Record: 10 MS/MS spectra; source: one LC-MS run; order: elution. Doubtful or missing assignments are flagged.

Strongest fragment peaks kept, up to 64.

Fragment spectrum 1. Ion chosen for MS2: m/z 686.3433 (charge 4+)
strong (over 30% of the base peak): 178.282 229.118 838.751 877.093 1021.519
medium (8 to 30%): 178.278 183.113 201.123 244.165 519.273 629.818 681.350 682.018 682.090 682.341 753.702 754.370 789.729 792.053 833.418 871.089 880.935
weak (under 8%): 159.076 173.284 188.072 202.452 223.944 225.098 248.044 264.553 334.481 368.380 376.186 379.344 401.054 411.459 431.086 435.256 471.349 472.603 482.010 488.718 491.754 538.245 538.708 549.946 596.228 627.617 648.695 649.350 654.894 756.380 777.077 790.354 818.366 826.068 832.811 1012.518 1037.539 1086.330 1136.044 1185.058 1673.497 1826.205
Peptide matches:
  LDFTSHPALGDYQFLHEIAGNATPK (confidence 90%)
Monoisotopic mass: 2741.3449 Da
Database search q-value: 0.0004
Organism: Bacillus subtilis
Fragment assignments: 838.75 [y23+++] | 877.09 [y24+++] | 1021.52 [y19++] | 229.12 [b2] | 201.12 [a2] | 789.73 [y22+++] | 682.34 [precursor-NH3++++ isotope] | 880.94 [y16++] | 244.17 [y2] | 681.35 [y19+++] | 682.09 [precursor-NH3++++] | 519.27 [y10++] | 649.35 [y12++] | 1037.54 [y10] | 491.75 [b9++] | 1012.52 [y19-H2O++] | 225.10 [internal SH] | 376.19 [b3]

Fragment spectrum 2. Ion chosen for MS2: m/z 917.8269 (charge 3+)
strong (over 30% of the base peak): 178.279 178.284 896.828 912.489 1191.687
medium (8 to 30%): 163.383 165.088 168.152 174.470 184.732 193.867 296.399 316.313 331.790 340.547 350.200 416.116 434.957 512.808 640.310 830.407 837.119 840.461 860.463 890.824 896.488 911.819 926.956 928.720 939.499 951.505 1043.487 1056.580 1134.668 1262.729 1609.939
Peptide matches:
  EIIM[Oxidation]HPISSAIGSHAGPGTLAIFFLR (confidence 60%)
Fragment assignments: 896.83 [precursor-CH4SO+++ isotope] | 1191.69 [y11] | 1134.67 [y10] | 911.82 [precursor-H2O+++] | 896.49 [precursor-CH4SO+++] | 1262.73 [y12] | 837.12 [y24+++] | 1056.58 [y21++] | 640.31 [b5] | 951.51 [y19++]

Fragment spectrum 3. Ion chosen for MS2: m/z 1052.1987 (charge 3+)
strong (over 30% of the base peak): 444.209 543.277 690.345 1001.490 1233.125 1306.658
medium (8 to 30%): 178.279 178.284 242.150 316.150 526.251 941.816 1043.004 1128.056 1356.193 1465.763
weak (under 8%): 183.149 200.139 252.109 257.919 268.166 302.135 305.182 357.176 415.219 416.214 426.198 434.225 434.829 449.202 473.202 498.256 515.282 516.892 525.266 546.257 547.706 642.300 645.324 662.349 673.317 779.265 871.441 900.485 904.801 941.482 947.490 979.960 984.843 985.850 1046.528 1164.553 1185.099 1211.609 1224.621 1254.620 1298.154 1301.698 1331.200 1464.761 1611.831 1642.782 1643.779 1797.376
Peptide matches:
  SDLQVFPIGLGTNAVGGHNLYPNLNEETGK (confidence 90%)
Monoisotopic mass: 3153.5731 Da
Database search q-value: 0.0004
Organism: Bacillus subtilis
Fragment assignments: 1233.13 [y24++] | 1306.66 [y25++] | 543.28 [b5] | 690.35 [b6] | 1001.49 [y9] | 444.21 [b4] | 1128.06 [y22++] | 1356.19 [y26++] | 242.15 [internal LQ] | 316.15 [b3] | 1043.00 [y20++] | 526.25 [b5-NH3] | 515.28 [a5] | 434.23 [y4] | 426.20 [b4-H2O] | 1224.62 [y24-NH3++] | 1164.55 [y10] | 305.18 [y3] | 1046.53 [precursor-NH3+++] | 662.35 [a6] | 1643.78 [y15 isotope] | 1298.15 [y25-NH3++] | 357.18 [internal DLQ] | 1642.78 [y15] | 900.49 [b8] | 673.32 [b6-NH3] | 416.21 [y4-H2O] | 525.27 [b5-H2O] | 984.84 [y28+++] | 252.11 [internal HN] | 268.17 [internal PIG]

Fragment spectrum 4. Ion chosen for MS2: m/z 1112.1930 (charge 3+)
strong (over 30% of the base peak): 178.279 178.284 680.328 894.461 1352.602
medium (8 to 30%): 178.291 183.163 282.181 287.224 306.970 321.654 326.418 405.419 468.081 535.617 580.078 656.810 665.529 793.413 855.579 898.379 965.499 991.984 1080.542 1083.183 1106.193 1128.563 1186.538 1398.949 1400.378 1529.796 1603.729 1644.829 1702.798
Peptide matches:
  AKYEDGDTDLMIPAIVTDEEYATISDM[Oxidation]AIK (confidence 60%)
Fragment assignments: 1352.60 [b12] | 680.33 [y6] | 894.46 [y8] | 965.50 [y9] | 991.98 [y18++] | 1128.56 [y10] | 1106.19 [precursor-H2O+++] | 793.41 [y7] | 282.18 [internal IPA]

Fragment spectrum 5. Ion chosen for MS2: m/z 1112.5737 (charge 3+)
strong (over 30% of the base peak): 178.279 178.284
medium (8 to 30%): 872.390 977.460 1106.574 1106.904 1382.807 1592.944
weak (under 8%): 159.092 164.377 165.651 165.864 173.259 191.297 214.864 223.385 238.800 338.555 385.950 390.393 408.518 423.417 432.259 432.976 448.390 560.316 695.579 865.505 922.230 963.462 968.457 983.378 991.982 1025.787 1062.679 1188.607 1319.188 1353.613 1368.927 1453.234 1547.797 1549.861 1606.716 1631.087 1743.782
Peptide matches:
  EIIDQTSHYGANNYHPLPIVISEALGAWVK (confidence 60%)
Fragment assignments: 1106.90 [precursor-NH3+++] | 1592.94 [y15] | 1382.81 [y13] | 977.46 [b17++] | 872.39 [b15++] | 1106.57 [precursor-H2O+++] | 865.51 [y16++] | 1606.72 [b14] | 1188.61 [b21++] | 1743.78 [b15] | 159.09 [imm W] | 968.46 [b17-H2O++] | 432.26 [y3] | 560.32 [y5]

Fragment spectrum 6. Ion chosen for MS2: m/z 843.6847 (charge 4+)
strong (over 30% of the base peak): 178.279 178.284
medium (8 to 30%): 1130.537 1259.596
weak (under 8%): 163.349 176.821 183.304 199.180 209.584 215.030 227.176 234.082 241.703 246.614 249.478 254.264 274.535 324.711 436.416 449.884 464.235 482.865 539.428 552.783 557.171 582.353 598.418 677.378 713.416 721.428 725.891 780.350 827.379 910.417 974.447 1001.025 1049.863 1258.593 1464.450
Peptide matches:
  LLAQAVISGHSIYLYGANELQGVFYEATESK (confidence 90%)
Monoisotopic mass: 3370.7085 Da
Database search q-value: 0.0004
Organism: Bacillus subtilis
Fragment assignments: 1130.54 [y10] | 1259.60 [y11 isotope] | 1258.59 [y11] | 1001.03 [b19++] | 677.38 [b13++] | 974.45 [y8] | 464.24 [y4] | 199.18 [a2] | 827.38 [y7] | 227.18 [b2]

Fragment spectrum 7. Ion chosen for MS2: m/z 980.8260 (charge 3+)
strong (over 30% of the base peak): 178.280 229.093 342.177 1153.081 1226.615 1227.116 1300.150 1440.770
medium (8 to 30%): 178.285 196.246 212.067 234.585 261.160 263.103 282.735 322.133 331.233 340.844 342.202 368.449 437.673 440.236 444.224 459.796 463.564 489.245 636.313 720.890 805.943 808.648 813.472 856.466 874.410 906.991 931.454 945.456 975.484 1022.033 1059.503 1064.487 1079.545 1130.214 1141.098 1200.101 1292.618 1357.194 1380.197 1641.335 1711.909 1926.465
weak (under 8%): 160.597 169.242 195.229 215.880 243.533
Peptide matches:
  NNLFFFDTETTGLGGGAGNTIFLLGHAR (confidence 90%)
Monoisotopic mass: 2939.4566 Da
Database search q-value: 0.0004
Organism: Bacillus subtilis
Fragment assignments: 1227.12 [y24++ isotope] | 342.18 [b3] | 229.09 [b2] | 1153.08 [y23++] | 1226.62 [y24++] | 1300.15 [y25++] | 1440.77 [y15] | 489.25 [b4] | 813.47 [y7] | 1022.03 [y21++] | 906.99 [y19++] | 636.31 [b5] | 1079.55 [y22++] | 856.47 [y18++] | 440.24 [y4] | 263.10 [internal FD] | 805.94 [y17++] | 1711.91 [y18] | 212.07 [b2-NH3] | 720.89 [y15++] | 261.16 [internal LF]

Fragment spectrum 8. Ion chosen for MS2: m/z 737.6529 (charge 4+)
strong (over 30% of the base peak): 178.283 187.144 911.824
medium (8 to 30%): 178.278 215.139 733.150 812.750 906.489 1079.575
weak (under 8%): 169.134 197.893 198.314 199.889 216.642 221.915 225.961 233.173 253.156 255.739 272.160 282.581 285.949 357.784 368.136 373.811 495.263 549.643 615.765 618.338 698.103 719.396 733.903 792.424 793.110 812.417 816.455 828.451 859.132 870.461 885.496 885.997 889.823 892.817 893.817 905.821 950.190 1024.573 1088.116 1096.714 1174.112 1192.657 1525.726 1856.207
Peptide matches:
  TIGTEAAEHLVLLVNGHLSSIFQEIQK (confidence 90%)
Monoisotopic mass: 2946.5815 Da
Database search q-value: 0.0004
Organism: Bacillus subtilis
Fragment assignments: 911.82 [y25+++] | 187.14 [a2] | 215.14 [b2] | 733.15 [precursor-H2O++++] | 1079.58 [y9] | 859.13 [y23+++] | 1088.12 [y19++] | 892.82 [y24+++] | 1192.66 [y10] | 272.16 [b3] | 719.40 [b21+++] | 618.34 [b12++] | 792.42 [y6]

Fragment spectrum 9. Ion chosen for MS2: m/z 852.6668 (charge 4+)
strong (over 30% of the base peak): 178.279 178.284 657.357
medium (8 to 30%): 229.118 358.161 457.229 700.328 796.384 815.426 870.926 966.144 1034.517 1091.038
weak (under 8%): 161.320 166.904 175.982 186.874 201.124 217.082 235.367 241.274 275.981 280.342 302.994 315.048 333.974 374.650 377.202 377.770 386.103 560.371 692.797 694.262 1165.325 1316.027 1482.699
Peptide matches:
  DIEVGWIVDEANDVITVHESEIESAPEGVQK (confidence 60%)
Fragment assignments: 657.36 [y6] | 358.16 [b3] | 815.43 [y8] | 457.23 [b4] | 1091.04 [y20++] | 229.12 [b2] | 700.33 [b6] | 201.12 [a2]

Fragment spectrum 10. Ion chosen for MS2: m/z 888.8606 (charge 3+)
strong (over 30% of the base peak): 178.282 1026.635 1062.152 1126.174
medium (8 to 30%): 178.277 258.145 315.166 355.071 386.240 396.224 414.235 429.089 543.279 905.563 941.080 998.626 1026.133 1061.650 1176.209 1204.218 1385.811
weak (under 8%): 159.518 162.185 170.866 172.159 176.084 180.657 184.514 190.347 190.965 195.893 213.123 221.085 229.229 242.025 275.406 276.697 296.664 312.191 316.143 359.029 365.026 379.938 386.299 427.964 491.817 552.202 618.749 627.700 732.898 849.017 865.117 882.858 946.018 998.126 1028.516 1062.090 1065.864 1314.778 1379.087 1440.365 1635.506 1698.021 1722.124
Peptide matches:
  TGVGVEAGIAIVIVAITLDRITQNIK (confidence 90%)
Monoisotopic mass: 2663.5586 Da
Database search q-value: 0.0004
Organism: Bacillus subtilis
Fragment assignments: 1126.17 [y21++] | 1026.64 [y19++ isotope] | 1062.15 [y20++ isotope] | 1204.22 [y23++] | 1026.13 [y19++] | 1061.65 [y20++] | 941.08 [y17++] | 414.24 [b5] | 258.15 [b3] | 315.17 [b4] | 905.56 [y16++] | 386.24 [a5] | 1385.81 [y12] | 396.22 [b5-H2O] | 543.28 [b6] | 849.02 [y15++] | 1314.78 [y11] | 882.86 [precursor-H2O+++]

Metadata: The sample is from Bacillus subtilis subsp. subtilis str. 168. In-cell crosslinking mass spectrometry with the cleavable crosslinker DSSO was used to map protein-protein interactions in Bacillus subtilis. For this dataset the soluble proteome of crosslinked cells was separated by protein size exclusion chromatography into pools, each digested, with crosslinked peptides enriched and fractionated by cation exchange and peptide size exclusion chromatography before LC-MS; results were used to validate AlphaFold-Multimer models. Cells crosslinked in suspension with DSSO, lysed; soluble proteome fractionated by protein SEC into pools; tryptic digestion; crosslinked peptides enriched by SCX and separated by peptide SEC; Orbitrap Fusion Lumos or Q Exactive HF LC-MS/MS. Experimental condition: strain: 168; material: cells, soluble proteome; treatment: in-cell crosslinking with DSSO; extract: crosslinked peptides enriched by cation exchange and size exclusion chromatography. Proteolytic enzyme: trypsin. Note that the instrument was Orbitrap Fusion Lumos.